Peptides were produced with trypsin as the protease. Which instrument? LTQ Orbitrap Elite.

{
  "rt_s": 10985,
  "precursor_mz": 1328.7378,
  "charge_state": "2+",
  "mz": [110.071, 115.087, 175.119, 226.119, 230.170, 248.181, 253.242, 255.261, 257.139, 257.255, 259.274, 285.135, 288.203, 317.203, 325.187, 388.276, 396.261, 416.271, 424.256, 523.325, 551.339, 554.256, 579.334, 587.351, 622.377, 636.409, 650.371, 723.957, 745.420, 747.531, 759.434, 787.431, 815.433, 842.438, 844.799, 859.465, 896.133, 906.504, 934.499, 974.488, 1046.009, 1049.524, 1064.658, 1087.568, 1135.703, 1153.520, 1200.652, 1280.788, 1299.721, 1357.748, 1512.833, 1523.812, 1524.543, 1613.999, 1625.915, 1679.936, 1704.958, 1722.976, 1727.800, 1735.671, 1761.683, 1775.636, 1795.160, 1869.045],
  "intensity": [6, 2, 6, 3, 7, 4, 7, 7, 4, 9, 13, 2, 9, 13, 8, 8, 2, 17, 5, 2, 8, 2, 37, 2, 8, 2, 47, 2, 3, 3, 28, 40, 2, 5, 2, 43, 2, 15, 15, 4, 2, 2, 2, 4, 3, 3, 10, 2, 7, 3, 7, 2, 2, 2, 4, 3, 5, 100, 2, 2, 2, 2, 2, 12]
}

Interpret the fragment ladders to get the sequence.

From precursor m/z 1328.7378 and charge 2+, the neutral mass comes to 2655.461 Da.

y ions, from the C-terminus, starting at water plus a proton (19.018):
y1 175.119: +156.101 = R
y2 288.203: +113.084 = L/I
y(n) 587.351: +299.148 = a mass that would fit L/I + W
y(n) 745.420: +158.069 = a mass that would fit A + S, or G + T
y(n) 859.465: +114.045 = N
y(n) 974.488: +115.023 = D
y(n) 1087.568: +113.080 = L/I
y(n) 1200.652: +113.084 = L/I
y(n) 1299.721: +99.069 = V
y(n) 1512.833: +213.112 = a mass that would fit G + R, or N + V
y(n) 1625.915: +113.082 = L/I
y(n) 1722.976: +97.061 = P
From: last y ion; to: whole peptide (MH+); difference: 933.49 = an unread stretch

b fragments, read from the N-terminus, starting with one proton (1.007):
b1 317.203: +316.196 = S with the terminal +229.16
b2 416.271: +99.068 = V
b3 579.334: +163.063 = Y
b4 650.371: +71.037 = A
b5 787.431: +137.060 = H
b6 934.499: +147.068 = F
b(n) 1357.748: +423.249 = an unread stretch

Sequence with mass gaps: (tmt)-SVYAHFPL[213.112]VLLDN[158.069][299.148]LR. Mass does not tell L from I, so L stands for either.

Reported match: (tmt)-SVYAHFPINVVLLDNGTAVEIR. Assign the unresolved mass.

- NV: calculated 213.111, observed 213.112
- GT: calculated 158.069, observed 158.069
- AVE: calculated 299.148, observed 299.148
The whole peptide comes to 2655.459 Da, against 2655.461 measured.

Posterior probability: 99%
Ion assignments: {"110.071": "imm(H)", "175.119": "y1", "230.170": "cleaved tag", "257.139": "int HF-CO", "285.135": "int HF", "288.203": "y2", "317.203": "b1", "325.187": "int PIN", "388.276": "a2", "416.271": "b2", "424.256": "int PINV", "523.325": "int PINVV", "551.339": "a3", "579.334": "b3", "587.351": "y5", "622.377": "a4", "636.409": "int PINVVL", "650.371": "b4", "745.420": "y7", "759.434": "a5", "787.431": "b5", "842.438": "y8-NH3", "859.465": "y8", "906.504": "a6", "934.499": "b6", "974.488": "y9", "1087.568": "y10", "1200.652": "y11", "1299.721": "y12", "1357.748": "b10", "1512.833": "y14", "1625.915": "y15", "1704.958": "y16-H2O", "1722.976": "y16"}